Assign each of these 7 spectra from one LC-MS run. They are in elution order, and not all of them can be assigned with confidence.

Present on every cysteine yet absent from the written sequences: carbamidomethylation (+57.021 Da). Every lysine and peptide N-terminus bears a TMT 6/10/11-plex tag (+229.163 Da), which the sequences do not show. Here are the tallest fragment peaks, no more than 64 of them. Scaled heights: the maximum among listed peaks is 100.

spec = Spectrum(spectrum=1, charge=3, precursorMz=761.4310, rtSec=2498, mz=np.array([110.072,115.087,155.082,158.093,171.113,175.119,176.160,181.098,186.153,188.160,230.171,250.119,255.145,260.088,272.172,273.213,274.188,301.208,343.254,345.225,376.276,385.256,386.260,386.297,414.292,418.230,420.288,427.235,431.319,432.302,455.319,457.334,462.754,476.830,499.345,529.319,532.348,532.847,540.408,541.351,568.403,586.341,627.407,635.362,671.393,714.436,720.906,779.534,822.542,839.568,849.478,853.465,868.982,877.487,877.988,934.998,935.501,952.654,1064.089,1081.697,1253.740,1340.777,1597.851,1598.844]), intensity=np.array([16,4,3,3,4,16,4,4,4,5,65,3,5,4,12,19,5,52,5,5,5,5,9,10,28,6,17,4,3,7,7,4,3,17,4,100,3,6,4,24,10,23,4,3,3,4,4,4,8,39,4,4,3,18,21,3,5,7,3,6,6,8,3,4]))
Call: AIN[Deamidated]GPTSASGDEIPKLPR (prob. 99%)
Molecular formula: C94[13C]8H170N24[15N]2O32
Intensity explained: 79%
Source protein: RNA-binding protein FXR1 (Fxr1, Q61584)
Organism: Mus musculus
Order not shown by the fragments: P5-A8, G10-D11, P14-K15
Peak annotations: 529.319 (b3), 230.171 (intact tag), 301.208 (b1), 839.568 (y5), 414.292 (b2), 541.351 (y7^2+), 586.341 (b4), 877.988 (y15^2+ isotope), 273.213 (a1), 877.487 (y15^2+), 420.288 (y5^2+), 476.830 (y6^2+), 175.119 (y1), 272.172 (y2), 568.403 (internal IPK), 386.297 (a2), 822.542 (y5-NH3), 1340.777 (y10), 455.319 (internal PK), 952.654 (y6), 1081.697 (y7), 1253.740 (y9), 935.501 (y16^2+ isotope), 385.256 (y3), 255.145 (y2-NH3), 260.088 (internal SGD), 853.465 (b7-H2O), 158.093 (y1-NH3), 868.982 (y15-NH3^2+), 532.348 (y7-H2O^2+), 155.082 (internal GP), 934.998 (y16^2+)

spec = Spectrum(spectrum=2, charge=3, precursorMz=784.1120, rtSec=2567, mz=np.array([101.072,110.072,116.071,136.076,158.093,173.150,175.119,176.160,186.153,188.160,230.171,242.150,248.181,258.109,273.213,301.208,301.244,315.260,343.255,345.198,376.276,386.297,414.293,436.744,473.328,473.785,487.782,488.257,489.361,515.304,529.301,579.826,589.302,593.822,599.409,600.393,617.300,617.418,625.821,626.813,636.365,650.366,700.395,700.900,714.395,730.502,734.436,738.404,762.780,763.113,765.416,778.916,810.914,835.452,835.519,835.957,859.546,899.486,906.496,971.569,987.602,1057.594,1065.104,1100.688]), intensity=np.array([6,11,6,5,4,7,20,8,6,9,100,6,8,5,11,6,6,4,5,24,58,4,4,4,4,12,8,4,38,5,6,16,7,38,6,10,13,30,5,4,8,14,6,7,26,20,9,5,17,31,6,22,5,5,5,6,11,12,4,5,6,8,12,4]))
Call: DE[Methyl]EKM[Oxidation]ELQEIQLK (prob. 45%) / DE[Methyl]EKM[Oxidation]EIQEIQLK (prob. 45%)
These differ only by I and L, which have the same mass.
Peak annotations, assuming the first: 230.171 (intact tag), 376.276 (y1), 489.361 (y2), 763.113 (parent-CH4SO^3+ isotope), 617.418 (y3), 345.198 (b1), 730.502 (y4), 762.780 (parent-CH4SO^3+), 617.300 (b3), 859.546 (y5), 600.393 (y3-NH3), 1057.594 (b5-CH4SO), 487.782 (b4^2+), 589.302 (a3), 987.602 (y6), 101.072 (immonium Q), 599.409 (y3-H2O), 625.821 (b6^2+), 810.914 (b9^2+), 488.257 (b2), 1100.688 (y7)

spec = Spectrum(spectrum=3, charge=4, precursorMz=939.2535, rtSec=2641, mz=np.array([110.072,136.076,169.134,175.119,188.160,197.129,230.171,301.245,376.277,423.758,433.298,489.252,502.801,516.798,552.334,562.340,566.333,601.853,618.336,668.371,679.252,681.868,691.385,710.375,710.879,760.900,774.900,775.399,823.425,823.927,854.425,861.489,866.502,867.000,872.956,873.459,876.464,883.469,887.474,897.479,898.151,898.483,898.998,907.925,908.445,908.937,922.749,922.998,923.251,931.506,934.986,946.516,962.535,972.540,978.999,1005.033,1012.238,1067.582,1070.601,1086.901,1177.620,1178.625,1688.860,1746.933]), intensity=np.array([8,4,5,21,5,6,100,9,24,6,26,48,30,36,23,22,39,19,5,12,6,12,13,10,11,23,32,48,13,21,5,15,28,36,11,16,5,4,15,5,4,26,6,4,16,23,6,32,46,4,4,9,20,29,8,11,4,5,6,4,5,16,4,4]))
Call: GSDKWVACGEPVPDTKM[Oxidation]EVTGLEEGK with an M+2 precursor (prob. 98%)
Molecular formula: C152[13C]16H271N35[15N]4O52S2
Intensity explained: 60%
Source protein: Titin (Ttn, A2ASS6)
Organism: Mus musculus
Order not shown by the fragments: G1-D3, P13-D14, T15-V19, G21-L22
Peak annotations: 230.171 (intact tag), 489.252 (b3), 775.399 (b10^2+ isotope), 923.251 (parent-CH4SO^4+ 2nd isotope), 566.333 (b6^2+), 516.798 (b5^2+), 922.998 (parent-CH4SO^4+ isotope), 774.900 (b10^2+), 433.298 (y2), 376.277 (y1), 562.340 (y3), 823.927 (b11^2+ isotope), 962.535 (y7), 601.853 (b7^2+), 873.459 (b12^2+ isotope), 861.489 (y6), 691.385 (y4), 823.425 (b11^2+), 681.868 (b8^2+), 872.956 (b12^2+), 710.879 (b9^2+ isotope), 710.375 (b9^2+), 978.999 (b14^2+), 423.758 (b4^2+), 922.749 (parent-CH4SO^4+), 1688.860 (b25^2+)

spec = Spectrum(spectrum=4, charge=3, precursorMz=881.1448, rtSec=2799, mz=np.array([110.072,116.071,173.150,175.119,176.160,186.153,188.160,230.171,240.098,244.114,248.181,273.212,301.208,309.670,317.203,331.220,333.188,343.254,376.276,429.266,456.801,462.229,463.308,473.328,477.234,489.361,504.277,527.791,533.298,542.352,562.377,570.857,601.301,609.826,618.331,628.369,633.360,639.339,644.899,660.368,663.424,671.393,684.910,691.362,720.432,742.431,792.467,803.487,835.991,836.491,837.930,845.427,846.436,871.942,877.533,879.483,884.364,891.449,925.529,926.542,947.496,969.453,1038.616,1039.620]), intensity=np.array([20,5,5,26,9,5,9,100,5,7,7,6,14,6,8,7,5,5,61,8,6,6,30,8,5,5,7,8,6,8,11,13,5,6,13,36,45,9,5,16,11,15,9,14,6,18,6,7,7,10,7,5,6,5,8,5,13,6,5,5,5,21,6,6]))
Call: AQFDYDPQKDNLIPCK with an M+2 precursor (prob. 80%)
Peak annotations: 230.171 (intact tag), 376.276 (y1), 633.360 (y3), 969.453 (b6), 691.362 (b4), 301.208 (b1), 836.491 (y10^2+ isotope), 429.266 (b2), 835.991 (y10^2+), 273.212 (a1), 947.496 (b12^2+), 925.529 (internal PQKDNL)

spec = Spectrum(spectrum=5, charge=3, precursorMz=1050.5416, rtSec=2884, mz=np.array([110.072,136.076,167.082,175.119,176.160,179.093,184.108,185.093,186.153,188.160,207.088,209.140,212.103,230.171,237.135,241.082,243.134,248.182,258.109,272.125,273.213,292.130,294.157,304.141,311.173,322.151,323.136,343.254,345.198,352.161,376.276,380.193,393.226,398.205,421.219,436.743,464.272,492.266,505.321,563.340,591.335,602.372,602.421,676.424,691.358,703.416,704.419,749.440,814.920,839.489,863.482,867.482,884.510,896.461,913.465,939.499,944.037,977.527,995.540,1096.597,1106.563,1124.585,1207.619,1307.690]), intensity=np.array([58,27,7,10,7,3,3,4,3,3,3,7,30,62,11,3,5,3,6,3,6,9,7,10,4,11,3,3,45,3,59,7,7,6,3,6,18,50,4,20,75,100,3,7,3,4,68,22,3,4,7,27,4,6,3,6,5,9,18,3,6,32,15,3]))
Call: DFVIYQEPNVSPSHVTENNFPEK with an M+1 precursor (prob. 99%)
Molecular formula: C137[13C]8H216N32[15N]2O44
Intensity explained: 87%
Source protein: OTU domain-containing protein 4 (Otud4, B2RRE7)
Organism: Mus musculus
Order not shown by the fragments: P8-V15
Peak annotations: 602.372 (y3), 591.335 (b3), 704.419 (b4), 230.171 (intact tag), 376.276 (y1), 110.072 (immonium H), 492.266 (b2), 345.198 (b1), 1124.585 (b7), 212.103 (internal PN), 867.482 (b5), 136.076 (immonium Y), 749.440 (y4), 563.340 (a3), 995.540 (b6), 464.272 (a2), 1207.619 (y8), 322.151 (internal PSH), 237.135 (internal HV), 304.141 (internal PSH-H2O), 292.130 (internal YQ), 977.527 (y6), 209.140 (internal HV-CO), 676.424 (a4), 167.082 (internal SP-H2O), 863.482 (y5), 1106.563 (y7), 258.109 (internal QE), 398.205 (internal PNVS), 185.093 (internal SP), 505.321 (y2), 311.173 (internal PNV), 839.489 (a5), 272.125 (internal SPS), 421.219 (internal PSHV), 184.108 (internal PN-CO)

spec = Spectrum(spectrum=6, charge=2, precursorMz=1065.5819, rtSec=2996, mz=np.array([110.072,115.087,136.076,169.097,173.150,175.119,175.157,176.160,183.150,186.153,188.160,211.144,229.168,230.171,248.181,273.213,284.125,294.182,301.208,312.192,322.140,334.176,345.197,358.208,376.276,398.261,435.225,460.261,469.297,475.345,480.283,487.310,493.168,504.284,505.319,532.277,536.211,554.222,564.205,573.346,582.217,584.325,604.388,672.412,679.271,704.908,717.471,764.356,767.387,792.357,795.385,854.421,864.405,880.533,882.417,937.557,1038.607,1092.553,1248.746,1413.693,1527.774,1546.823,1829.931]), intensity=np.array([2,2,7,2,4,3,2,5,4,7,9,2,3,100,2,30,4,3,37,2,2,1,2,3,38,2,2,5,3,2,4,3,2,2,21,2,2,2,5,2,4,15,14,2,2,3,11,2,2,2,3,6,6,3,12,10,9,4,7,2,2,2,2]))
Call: APADD[Dehydrated]GGSPITGYLVEK (prob. 80%)
Peak annotations: 230.171 (intact tag), 376.276 (y1), 301.208 (b1), 273.213 (a1), 505.319 (y2), 584.325 (b4), 604.388 (y3), 882.417 (b8), 717.471 (y4), 937.557 (y6), 1038.607 (y7), 1248.746 (y9), 136.076 (immonium Y), 864.405 (b8-H2O), 854.421 (a8), 284.125 (internal PAD), 183.150 (internal PI-CO), 1092.553 (b10), 469.297 (b3), 294.182 (internal PIT-H2O), 487.310 (y2-H2O), 880.533 (y5), 795.385 (b7), 1546.823 (y13), 211.144 (internal PI), 312.192 (internal PIT), 398.261 (b2), 1413.693 (b13), 169.097 (internal PA), 435.225 (internal ITGY), 322.140 (internal TGY), 532.277 (internal PITGY), 767.387 (a7), 334.176 (internal GYL)

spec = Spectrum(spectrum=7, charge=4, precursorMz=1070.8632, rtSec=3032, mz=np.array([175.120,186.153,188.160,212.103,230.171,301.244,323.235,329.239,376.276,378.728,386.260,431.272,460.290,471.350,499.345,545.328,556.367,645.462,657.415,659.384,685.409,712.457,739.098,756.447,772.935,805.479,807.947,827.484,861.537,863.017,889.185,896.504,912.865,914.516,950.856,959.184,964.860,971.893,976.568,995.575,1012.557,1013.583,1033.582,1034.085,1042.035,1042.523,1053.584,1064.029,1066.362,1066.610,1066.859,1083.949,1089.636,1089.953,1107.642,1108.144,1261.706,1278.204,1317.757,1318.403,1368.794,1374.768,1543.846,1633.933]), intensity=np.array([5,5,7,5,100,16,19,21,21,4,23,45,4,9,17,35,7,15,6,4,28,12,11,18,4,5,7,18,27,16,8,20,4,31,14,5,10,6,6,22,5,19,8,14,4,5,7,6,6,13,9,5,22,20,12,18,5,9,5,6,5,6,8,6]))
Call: VGLGEAASVPGTVKPEDKLEAPELDLDSELRK with an M+1 precursor (prob. 99%)
Molecular formula: C178[13C]16H324N42[15N]4O60
Intensity explained: 80%
Source protein: Titin (Ttn, A2ASS6)
Organism: Mus musculus
Order not shown by the fragments: P10-K14, P15-D17, K18-E20, P22-E23, L24-D25, S28-E29, L30-R31
Peak annotations: 230.171 (intact tag), 431.272 (y5^2+), 545.328 (y7^2+), 914.516 (b8), 685.409 (b5), 861.537 (y5), 386.260 (b2), 995.575 (b9-H2O), 376.276 (y1), 329.239 (b1), 896.504 (b8-H2O), 323.235 (y3^2+), 1013.583 (b9), 756.447 (b6), 1108.144 (y15^2+ isotope), 827.484 (b7), 499.345 (b3), 301.244 (a1), 863.017 (b14^2+), 645.462 (y3), 1034.085 (b17^2+ isotope), 1066.610 (parent-NH3^4+ isotope), 712.457 (internal PGTVK), 1107.642 (y15^2+), 471.350 (a3), 1066.859 (parent-NH3^4+ 2nd isotope), 1278.204 (y18^2+), 1543.846 (y11), 889.185 (b20^3+), 1033.582 (b17^2+), 556.367 (b4), 807.947 (y12^2+), 657.415 (a5), 1066.362 (parent-NH3^4+), 1633.933 (y23^2+), 976.568 (y6), 1368.794 (b21^2+), 1317.757 (y9), 659.384 (y9^2+), 912.865 (b21^3+)

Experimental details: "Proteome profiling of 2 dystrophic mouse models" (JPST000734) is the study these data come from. The specimen is from Mus musculus. Muscle cryosections lysed in SDS, filter-aided digestion with trypsin, TMT10plex labelling, IPG-IEF pH 3.7-4.9 peptide fractionation; nanoLC C18 with DMSO/formic acid gradient, Q Exactive data-dependent top-5 HCD. The enzyme used for digestion was trypsin. These are HCD spectra acquired on Q Exactive.